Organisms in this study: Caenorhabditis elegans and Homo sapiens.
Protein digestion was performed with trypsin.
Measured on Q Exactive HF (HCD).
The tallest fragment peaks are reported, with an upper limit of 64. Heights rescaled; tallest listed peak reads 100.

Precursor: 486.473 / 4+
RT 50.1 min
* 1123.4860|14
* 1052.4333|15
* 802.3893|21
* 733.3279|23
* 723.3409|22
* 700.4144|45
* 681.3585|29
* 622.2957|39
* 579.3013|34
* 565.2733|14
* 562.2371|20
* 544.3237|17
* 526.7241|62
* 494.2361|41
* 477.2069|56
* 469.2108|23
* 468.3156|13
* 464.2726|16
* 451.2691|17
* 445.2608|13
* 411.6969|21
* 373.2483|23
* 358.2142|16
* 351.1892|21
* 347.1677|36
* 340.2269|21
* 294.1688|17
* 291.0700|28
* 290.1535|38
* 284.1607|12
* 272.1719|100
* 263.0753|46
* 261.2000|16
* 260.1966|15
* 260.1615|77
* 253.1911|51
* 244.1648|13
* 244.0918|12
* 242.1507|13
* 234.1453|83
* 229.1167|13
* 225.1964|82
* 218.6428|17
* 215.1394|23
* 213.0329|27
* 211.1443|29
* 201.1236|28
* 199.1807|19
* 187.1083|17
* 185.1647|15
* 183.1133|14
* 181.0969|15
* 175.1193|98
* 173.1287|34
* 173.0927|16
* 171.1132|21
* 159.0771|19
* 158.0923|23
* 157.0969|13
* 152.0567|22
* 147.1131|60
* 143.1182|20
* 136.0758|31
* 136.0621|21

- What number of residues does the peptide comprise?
  18 amino acid residues.

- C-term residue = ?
  Residue: arginine (R).

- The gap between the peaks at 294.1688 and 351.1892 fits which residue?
  Spacing 57.0204 -> glycine (G), residue mass 57.0215.

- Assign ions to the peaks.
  [(175.1193, "y1 +R"), (347.1677, "y3 +GD"), (494.2361, "y4 +F"), (565.2733, "y5 +A"), (622.2957, "y6 +G"), (723.3409, "y7 +T"), (294.1688, "b2 +RH"), (351.1892, "b3 +G"), (464.2726, "b4 +L"), (579.3013, "b5 +D"), (290.1535, "b5++"), (411.6969, "b7++ +QD"), (469.2108, "b8++ +D"), (1052.4333, "b9 +D"), (526.7241, "b9++"), (1123.4860, "b10 +A"), (562.2371, "b10++"), (158.0923, "y1-NH3"), (477.2069, "y4-NH3"), (802.3893, "y8-H2O")]

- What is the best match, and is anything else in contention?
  {"RHGLDQDDDAPTGAFGDR": "99%"}

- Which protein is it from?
  Probable rRNA-processing protein EBP2 homolog (C18A3.3, Q09958, Caenorhabditis elegans), residues 244 to 261.

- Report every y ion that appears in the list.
  y1, y3, y4, y5, y6 and y7.

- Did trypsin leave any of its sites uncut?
  missed=1; after R1.

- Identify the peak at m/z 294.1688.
  Peak at m/z 294.1688, assigned b2: the first 2 residues (RH), charge 1+.